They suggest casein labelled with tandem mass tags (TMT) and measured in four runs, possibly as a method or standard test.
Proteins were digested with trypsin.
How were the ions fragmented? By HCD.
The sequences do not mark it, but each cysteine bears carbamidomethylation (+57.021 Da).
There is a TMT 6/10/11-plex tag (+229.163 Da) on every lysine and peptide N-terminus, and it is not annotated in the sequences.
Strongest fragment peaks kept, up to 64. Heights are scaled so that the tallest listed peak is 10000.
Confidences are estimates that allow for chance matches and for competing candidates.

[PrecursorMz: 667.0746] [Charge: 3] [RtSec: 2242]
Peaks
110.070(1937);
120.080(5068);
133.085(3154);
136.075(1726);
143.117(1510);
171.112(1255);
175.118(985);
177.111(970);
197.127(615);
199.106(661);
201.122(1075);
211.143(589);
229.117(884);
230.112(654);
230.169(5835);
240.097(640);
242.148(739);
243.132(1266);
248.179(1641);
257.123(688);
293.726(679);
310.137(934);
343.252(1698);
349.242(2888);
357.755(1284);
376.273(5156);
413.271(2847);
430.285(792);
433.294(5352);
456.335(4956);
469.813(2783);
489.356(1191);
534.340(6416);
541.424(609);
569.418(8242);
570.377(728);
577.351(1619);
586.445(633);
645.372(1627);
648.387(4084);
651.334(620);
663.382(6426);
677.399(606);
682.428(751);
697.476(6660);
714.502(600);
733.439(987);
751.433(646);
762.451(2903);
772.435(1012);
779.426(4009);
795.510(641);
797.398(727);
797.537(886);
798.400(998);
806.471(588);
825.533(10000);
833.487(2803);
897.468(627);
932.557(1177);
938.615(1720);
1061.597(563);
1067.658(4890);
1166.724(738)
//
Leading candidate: LLLQQLEVAVETGK, firm
Modified residues: only the fixed ones; Molecular formula: C85[13C]8H161N19[15N]2O26; Theoretical neutral mass: 1998.2131 Da; Backbone bonds with an ion: 13 of 13; Stretches of unproven order: none
Peaks accounted for:
m/z 825.533: b5
m/z 569.418: b3
m/z 697.476: b4
m/z 663.382: y4
m/z 534.340: y3
m/z 230.169: tag ion
m/z 433.294: y2
m/z 376.273: y1
m/z 456.335: b2
m/z 1067.658: b7
m/z 762.451: y5
m/z 833.487: y6
m/z 938.615: b6
m/z 343.252: b1
m/z 645.372: y4-18
m/z 143.117: int VA-28
m/z 243.132: int LE
m/z 171.112: int VA
m/z 932.557: y7
m/z 201.122: int EV-28
m/z 772.435: y12^2
m/z 797.537: a5
m/z 229.117: int EV
m/z 242.148: int LQ
m/z 1166.724: b8
m/z 257.123: int QQ
m/z 541.424: a3
m/z 1061.597: y8